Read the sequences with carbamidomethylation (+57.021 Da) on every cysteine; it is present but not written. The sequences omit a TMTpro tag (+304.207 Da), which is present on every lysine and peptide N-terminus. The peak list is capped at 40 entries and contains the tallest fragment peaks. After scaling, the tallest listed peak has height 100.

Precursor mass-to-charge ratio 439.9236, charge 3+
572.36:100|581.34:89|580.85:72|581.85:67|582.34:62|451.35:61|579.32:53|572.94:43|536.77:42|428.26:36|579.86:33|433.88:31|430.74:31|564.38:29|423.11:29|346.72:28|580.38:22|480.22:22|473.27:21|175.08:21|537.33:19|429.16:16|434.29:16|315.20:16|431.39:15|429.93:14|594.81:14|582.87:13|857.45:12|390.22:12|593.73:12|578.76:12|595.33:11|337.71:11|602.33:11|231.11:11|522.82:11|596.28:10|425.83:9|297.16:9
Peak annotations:
y1 175.08
b1++ 231.11
b5++ 423.11
p-H2O+++ 433.88
y4 473.27
b6++ 480.22
b7++ 536.77
b8++ 572.36
y5 602.33
y8 857.45
Proposed sequence: RPSAENLAR (prob. 0.99)
PTMs: only the fixed ones; Formula: C49[13C]7H97N17[15N]2O17; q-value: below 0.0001; Precursor neutral mass: 1316.749 Da; Order not shown by the fragments: P2-A4

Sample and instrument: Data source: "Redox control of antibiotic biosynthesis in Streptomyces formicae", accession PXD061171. The sample originates from Streptomyces formicae. Experimental condition: material: whole-cell biomass; medium: SFM agar; time: 5 days growth. Cleavage enzyme: trypsin. The measurements used Orbitrap Eclipse as the mass spectrometer and CID for fragmentation. Fragment masses are of low resolution, good to about 0.5 m/z.